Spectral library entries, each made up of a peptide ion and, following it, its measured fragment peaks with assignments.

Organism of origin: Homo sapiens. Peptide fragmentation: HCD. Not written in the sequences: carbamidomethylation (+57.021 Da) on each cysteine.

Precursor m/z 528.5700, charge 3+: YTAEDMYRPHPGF
110.072 3.56 <Imm-H>; 119.050 13.09; 120.082 7.29 <Imm-F>; 127.088 5.50 <int(PG-CO)>; 129.103 2.67;
135.069 2.86; 136.077 100.00 <Imm-Y>; 145.098 6.81 <int(TA-CO)>; 155.083 39.01 <int(PG)>; 158.094 4.74;
166.087 3.53 <y1>; 173.093 15.61 <int(TA)>; 174.092 5.56; 175.087 2.94; 186.089 3.88;
192.103 84.86; 201.088 5.33 <int(AE)>; 202.088 10.25; 207.126 3.68 <int(PH-CO)>; 223.109 7.94 <y2>;
230.083 4.43; 235.121 10.58 <int(PH)>; 237.125 34.38 <a2>; 242.152 2.92; 247.109 9.15 <b2-H2O>;
249.161 7.03; 265.120 8.60 <b2>; 299.173 4.96; 316.116 8.09 <int(AED)>; 320.163 80.08 <y3>;
451.215 3.84 <int(MYR)>; 502.746 2.99 <y8²⁺>; 517.301 3.46; 526.288 2.80; 554.280 6.87 <y5>;
561.266 4.85; 624.780 2.73 <y10²⁺>; 630.388 4.71; 657.335 7.07; 660.298 6.25 <y11²⁺>;
665.273 3.35; 685.328 14.70; 710.379 5.77 <y6>; 710.825 3.81 <y12²⁺>; 741.422 5.27;
758.446 3.49; 766.323 8.50; 772.367 4.48; 778.367 4.00; 800.357 8.08;
867.378 3.39; 871.531 4.89; 873.444 8.50 <y7>; 901.407 3.09; 929.401 8.17;
972.441 16.03; 1000.437 40.38; 1004.484 6.63 <y8>; 1073.490 6.73; 1083.474 3.91;
1101.485 18.21; 1111.469 3.74; 1119.510 7.42 <y9>; 1248.555 2.98 <y10>
Reliability: 0.90

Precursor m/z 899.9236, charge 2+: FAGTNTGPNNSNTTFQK
129.102 10.35 <y1-H2O>; 130.086 3.81 <y1-NH3>; 147.112 11.00 <y1>; 159.076 4.27 <int(GT)>; 191.118 13.06 <a2>;
212.103 4.80 <int(PN)>; 216.098 9.72 <int(TN)>; 219.113 15.92 <b2>; 255.109 3.82; 257.160 4.90 <y2-H2O>;
258.144 18.88 <y2-NH3>; 275.171 18.38 <y2>; 276.135 15.54 <b3>; 344.156 4.35 <int(AGTN)>; 356.156 5.03;
359.170 5.23 <b4-H2O>; 374.171 3.77; 377.181 9.77 <b4>; 422.240 30.69 <y3>; 446.204 3.86;
456.191 4.39; 473.213 5.21 <b5-H2O>; 474.201 3.80 <b5-NH3>; 491.224 5.92 <b5>; 523.287 20.03 <y4>;
529.240 3.97; 547.248 3.72; 557.239 10.39; 574.262 11.96 <b6-H2O>; 575.255 15.06 <b6-NH3>;
592.271 3.99 <b6>; 593.769 3.57; 602.248 3.49; 614.258 4.27; 624.335 15.61 <y5>;
631.288 4.61 <b7-H2O>; 702.827 4.65 <y13-H2O²⁺>; 738.376 13.38 <y6>; 773.341 3.31; 782.855 4.04;
818.375 3.90; 825.412 21.97 <y7>; 826.402 10.21; 858.394 3.66; 874.395 3.83;
881.910 4.46; 882.399 5.27; 882.899 12.78; 890.906 5.72 <parent-H2O²⁺>; 891.412 15.82 <parent-NH3²⁺>;
939.452 15.41 <y8>; 969.554 3.52; 1053.481 4.97 <y9>; 1133.531 4.48 <y10-NH3>; 1150.551 70.85 <y10>;
1164.562 4.26; 1190.548 14.27 <y11-NH3>; 1207.570 100.00 <y11>; 1291.589 4.93 <y12-NH3>; 1308.621 39.26 <y12>;
1405.614 5.13 <y13-NH3>; 1422.653 23.85 <y13>; 1507.625 3.45 <b15-NH3>; 1580.712 3.59 <y15>
Reliability: 0.99

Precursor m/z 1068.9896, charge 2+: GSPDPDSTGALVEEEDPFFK
115.647 1.47; 120.081 3.59 <Imm-F>; 129.103 5.47 <y1-H2O>; 130.087 2.35 <y1-NH3>; 143.266 1.77;
143.471 1.57; 147.113 3.36 <y1>; 163.413 1.78; 167.082 2.82 <int(SP-H2O)>; 169.134 14.59;
185.092 4.73 <int(SP)>; 185.166 3.70; 190.762 2.27; 197.129 24.43; 208.104 2.23;
213.088 62.84 <int(PD)>; 217.135 10.91 <int(PF-CO)>; 229.119 3.28 <int(VE)>; 230.114 3.04 <int(TGA)>; 245.129 13.51 <int(PF)>;
276.172 3.12 <y2-H2O>; 282.109 4.44 <int(SPD-H2O)>; 294.182 18.21 <y2>; 300.121 13.26 <int(SPD)>; 310.213 11.62;
339.132 4.11 <b4-H2O>; 373.209 11.69; 383.158 3.79; 392.199 6.29 <int(PFF)>; 425.167 15.03 <int(PDPD)>;
441.251 6.23 <y3>; 538.305 100.00 <y4>; 653.333 6.81 <y5>; 757.300 3.33 <b8>; 782.384 3.32 <y6>;
818.370 3.67; 854.389 3.86; 911.425 10.43 <y7>; 1040.458 25.71 <y8>; 1139.530 28.37 <y9>;
1243.528 5.51; 1252.617 14.09 <y10>; 1319.345 4.10; 1323.676 5.58; 1378.514 4.36;
1380.674 14.25 <y12>; 1711.541 4.00; 2002.464 4.03
Reliability: 0.99

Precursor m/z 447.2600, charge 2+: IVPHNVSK
110.073 12.35 <Imm-H>; 129.103 32.74 <y1-H2O>; 130.087 8.69 <y1-NH3>; 141.103 2.31; 147.114 14.26 <y1>;
149.025 9.93; 149.046 11.49; 151.043 2.23; 166.062 12.71; 167.057 12.68;
168.058 2.37; 169.054 3.06; 169.099 2.67; 185.166 79.23 <a2>; 186.125 38.45 <int(NV-CO)>;
197.093 2.42; 207.126 3.96 <int(PH-CO)>; 213.162 21.06 <b2>; 214.120 22.40 <int(NV)>; 216.136 17.62 <y2-H2O>;
224.116 2.60 <int(HN-CO)>; 225.044 4.30; 234.147 78.07 <y2>; 235.121 88.58 <int(PH)>; 235.146 6.07;
252.111 10.16 <int(HN)>; 262.096 2.38; 280.107 3.28; 292.664 10.58 <y5²⁺>; 297.656 2.86;
301.153 3.29 <int(NVS)>; 332.688 2.61; 333.171 4.72; 333.217 8.03 <y3>; 341.191 94.99 <y6²⁺>;
342.023 4.55; 343.019 9.68; 343.200 2.41; 344.998 2.22; 349.164 49.05 <int(PHN)>;
351.180 4.25 <int(HNV)>; 359.031 19.53; 360.032 41.05; 360.074 3.82; 361.029 96.03;
361.166 3.21; 375.723 2.27; 379.176 22.50; 390.721 2.45 <y7²⁺>; 412.219 3.07;
420.238 12.06; 430.234 28.92 <y4-NH3>; 431.090 3.69; 449.236 4.80; 515.278 3.36;
535.266 11.21 <int(PHNVS)>; 545.282 2.79; 584.317 21.17 <y5>; 595.309 2.73; 649.553 2.77;
663.362 3.80 <y6-H2O>; 681.373 100.00 <y6>; 802.391 5.01; 901.463 3.05
Reliability: 0.90